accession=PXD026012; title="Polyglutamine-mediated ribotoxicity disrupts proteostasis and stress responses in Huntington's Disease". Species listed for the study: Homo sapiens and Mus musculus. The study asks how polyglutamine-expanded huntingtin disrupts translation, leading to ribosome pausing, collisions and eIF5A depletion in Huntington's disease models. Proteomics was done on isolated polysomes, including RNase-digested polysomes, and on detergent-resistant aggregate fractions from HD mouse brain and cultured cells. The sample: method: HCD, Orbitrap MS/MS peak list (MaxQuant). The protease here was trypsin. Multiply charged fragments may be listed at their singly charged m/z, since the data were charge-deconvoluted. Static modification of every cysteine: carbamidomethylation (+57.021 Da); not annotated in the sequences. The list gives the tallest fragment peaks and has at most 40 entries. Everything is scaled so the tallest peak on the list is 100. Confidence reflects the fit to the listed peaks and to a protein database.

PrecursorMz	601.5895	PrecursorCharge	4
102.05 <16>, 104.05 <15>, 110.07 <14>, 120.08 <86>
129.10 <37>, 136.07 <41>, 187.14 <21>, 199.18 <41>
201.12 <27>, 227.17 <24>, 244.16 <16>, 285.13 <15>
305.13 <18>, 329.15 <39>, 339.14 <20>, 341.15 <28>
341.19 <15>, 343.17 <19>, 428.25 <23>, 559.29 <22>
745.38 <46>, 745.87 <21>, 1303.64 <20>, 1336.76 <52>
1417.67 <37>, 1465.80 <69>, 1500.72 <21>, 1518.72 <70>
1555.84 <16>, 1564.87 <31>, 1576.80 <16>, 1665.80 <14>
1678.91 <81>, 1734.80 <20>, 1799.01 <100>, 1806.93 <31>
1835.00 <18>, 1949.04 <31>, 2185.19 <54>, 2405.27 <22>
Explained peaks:
1336.76 y12
1465.80 y13
1564.87 y14
1678.91 y15
1835.00 y17
1949.04 y18
227.17 b2
199.18 a2
102.05 imm E
110.07 imm H
Candidate: ILEVNGVNVEGATHKQVVDLIR (0.80); or something unlisted (0.20)